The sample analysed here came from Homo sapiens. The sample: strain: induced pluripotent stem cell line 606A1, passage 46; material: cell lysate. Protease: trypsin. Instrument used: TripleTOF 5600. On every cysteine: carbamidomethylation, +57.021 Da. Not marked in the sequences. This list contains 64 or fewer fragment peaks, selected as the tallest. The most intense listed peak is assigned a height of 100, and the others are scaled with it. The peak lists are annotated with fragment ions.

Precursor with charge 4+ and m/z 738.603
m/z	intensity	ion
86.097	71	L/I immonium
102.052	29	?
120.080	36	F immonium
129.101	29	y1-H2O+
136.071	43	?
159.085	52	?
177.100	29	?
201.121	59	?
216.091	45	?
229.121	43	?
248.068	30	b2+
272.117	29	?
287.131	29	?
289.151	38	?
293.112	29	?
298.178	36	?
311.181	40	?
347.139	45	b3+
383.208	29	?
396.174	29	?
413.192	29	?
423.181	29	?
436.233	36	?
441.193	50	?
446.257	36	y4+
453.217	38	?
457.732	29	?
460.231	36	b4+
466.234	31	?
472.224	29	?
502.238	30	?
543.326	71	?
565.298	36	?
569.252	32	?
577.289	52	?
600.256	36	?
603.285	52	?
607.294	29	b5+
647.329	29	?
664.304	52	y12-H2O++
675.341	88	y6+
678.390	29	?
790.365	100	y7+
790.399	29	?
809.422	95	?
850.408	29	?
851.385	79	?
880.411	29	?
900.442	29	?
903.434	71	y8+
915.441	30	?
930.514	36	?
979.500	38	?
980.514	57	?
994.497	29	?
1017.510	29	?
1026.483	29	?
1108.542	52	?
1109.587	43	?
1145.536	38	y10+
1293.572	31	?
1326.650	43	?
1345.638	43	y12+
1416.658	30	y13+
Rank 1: SCVLFNCAALASQIAAEQNLDNDEGLK
Confidence: 90%
PTMs: only the fixed ones | Elemental formula: C123H199N35O45S2 | Explained intensity: 28% | Neutral mass: 2950.383 Da | Order not shown by the fragments: S1-C2, N6-I14, A16-E17, Q18-N19, N22-D23, E24-K27